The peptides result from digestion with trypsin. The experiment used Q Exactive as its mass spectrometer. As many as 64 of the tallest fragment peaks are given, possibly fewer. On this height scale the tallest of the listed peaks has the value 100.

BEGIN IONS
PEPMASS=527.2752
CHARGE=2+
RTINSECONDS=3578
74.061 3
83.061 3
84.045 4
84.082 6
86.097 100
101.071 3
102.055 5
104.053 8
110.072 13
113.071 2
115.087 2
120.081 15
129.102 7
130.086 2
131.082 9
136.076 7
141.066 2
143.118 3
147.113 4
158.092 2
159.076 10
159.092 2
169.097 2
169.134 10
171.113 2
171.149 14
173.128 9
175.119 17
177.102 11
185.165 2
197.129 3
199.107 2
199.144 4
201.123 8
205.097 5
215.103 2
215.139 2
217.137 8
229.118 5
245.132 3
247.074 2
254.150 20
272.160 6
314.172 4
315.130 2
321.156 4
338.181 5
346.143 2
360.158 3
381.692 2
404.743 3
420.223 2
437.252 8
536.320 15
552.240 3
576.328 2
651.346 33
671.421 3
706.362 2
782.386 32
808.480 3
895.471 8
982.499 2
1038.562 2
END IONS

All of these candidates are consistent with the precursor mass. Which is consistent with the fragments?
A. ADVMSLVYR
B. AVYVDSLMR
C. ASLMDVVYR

Candidate C. Matched ions (b and y): 4 for A, 3 for B and 10 for C.

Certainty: firm, 99%
Fragment annotation: 86.097: imm(L/I) | 104.053: imm(M) | 131.082: a2 | 136.076: imm(Y) | 141.066: b2-18 | 158.092: y1-17 | 159.076: b2 | 171.149: VV-28 internal | 173.128: SL-28 internal | 175.119: y1 | 199.144: VV internal | 201.123: SL internal | 215.103: DV internal | 217.137: LM-28 internal | 245.132: LM internal | 247.074: MD internal | 254.150: b3-18 | 272.160: b3 | 314.172: DVV internal | 321.156: y2-17 | 338.181: y2 | 346.143: MDV internal | 360.158: LMD internal | 420.223: y3-17 | 437.252: y3 | 536.320: y4 | 651.346: y5 | 782.386: y6 | 895.471: y7 | 982.499: y8